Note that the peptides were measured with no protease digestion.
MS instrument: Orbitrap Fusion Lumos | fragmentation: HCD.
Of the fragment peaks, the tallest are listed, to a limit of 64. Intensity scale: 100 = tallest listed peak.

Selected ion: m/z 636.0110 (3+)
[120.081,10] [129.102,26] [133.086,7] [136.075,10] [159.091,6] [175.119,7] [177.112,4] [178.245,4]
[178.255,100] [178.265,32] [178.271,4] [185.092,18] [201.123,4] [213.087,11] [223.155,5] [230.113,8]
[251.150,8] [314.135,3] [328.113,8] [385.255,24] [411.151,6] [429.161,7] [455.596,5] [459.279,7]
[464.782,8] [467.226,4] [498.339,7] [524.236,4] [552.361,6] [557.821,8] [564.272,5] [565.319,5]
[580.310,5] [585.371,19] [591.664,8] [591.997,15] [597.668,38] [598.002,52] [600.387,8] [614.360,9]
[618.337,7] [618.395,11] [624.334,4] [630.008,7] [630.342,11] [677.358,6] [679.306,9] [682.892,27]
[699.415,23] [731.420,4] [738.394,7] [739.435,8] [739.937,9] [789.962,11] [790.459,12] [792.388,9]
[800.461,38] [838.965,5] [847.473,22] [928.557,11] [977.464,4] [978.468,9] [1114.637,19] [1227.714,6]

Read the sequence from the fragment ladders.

Precursor m/z = 636.0110, charge = 3+, neutral mass = 1905.011 Da.

y ladder, read from the C-terminal end, beginning with water plus a proton (19.018):
y1 175.119: +156.101 = R
y3 385.255: +210.136 = a gap that could be L/I + P
y4 498.339: +113.084 = L/I
y5 585.371: +87.032 = S
y6 699.415: +114.044 = N
y7 800.461: +101.046 = T
y8 928.557: +128.096 = K
y9 1114.637: +186.080 = W
y10 1227.714: +113.077 = L/I
Mass difference, last y ion to MH+: 678.30 = a gap, left open

b-ion series, N-terminus onward, starting at 1.007 (a proton):
b2 213.087: +212.080 = a gap that could be D + P
b3 328.113: +115.026 = D
b4 429.161: +101.048 = T
b6 679.306: +250.145 = a gap that could be H + L/I
b7 792.388: +113.082 = L/I
b8 978.468: +186.080 = W

Sequence with mass gaps: [gap 212.080]DT[gap 250.145]LWKTNSL[gap 210.136]R. L is written for L/I.

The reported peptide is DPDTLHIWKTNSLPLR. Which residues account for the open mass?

DP accounts for the 212.080 gap (calc. 212.080).
LH accounts for the 250.145 gap (calc. 250.143).
PL accounts for the 210.136 gap (calc. 210.137).
The whole peptide comes to 1905.011 Da, against 1905.011 measured.

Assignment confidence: 0.99
Assigned peaks:
- y15(3+) iso1, 598.002
- y7, 800.461
- y15(3+), 597.668
- y11(2+), 682.892
- y3, 385.255
- y6, 699.415
- y14(2+), 847.473
- y5, 585.371
- y9, 1114.637
- a2, 185.092
- y13(2+) iso1, 790.459
- b2, 213.087
- y8, 928.557
- precursor-18(3+) iso1, 630.342
- y13(2+), 789.962
- b6, 679.306
- b8, 978.468
- b7, 792.388
- y12(2+) iso1, 739.937
- y10(2+), 614.360
- y8(2+), 464.782
- internal LH, 251.150
- b3, 328.113
- y9(2+), 557.821
- y12(2+), 739.435
- precursor-18(3+), 630.008
- y1, 175.119
- b4, 429.161
- y4, 498.339
- internal PDTLHI, 677.358
- imm W, 159.091
- b4-18, 411.151
- y10, 1227.714
- y14(3+), 565.319
- internal LH-28, 223.155
- y14-17(2+), 838.965
- internal DTLH, 467.226
- b5-18, 524.236
- internal SL, 201.123
- internal PDT, 314.135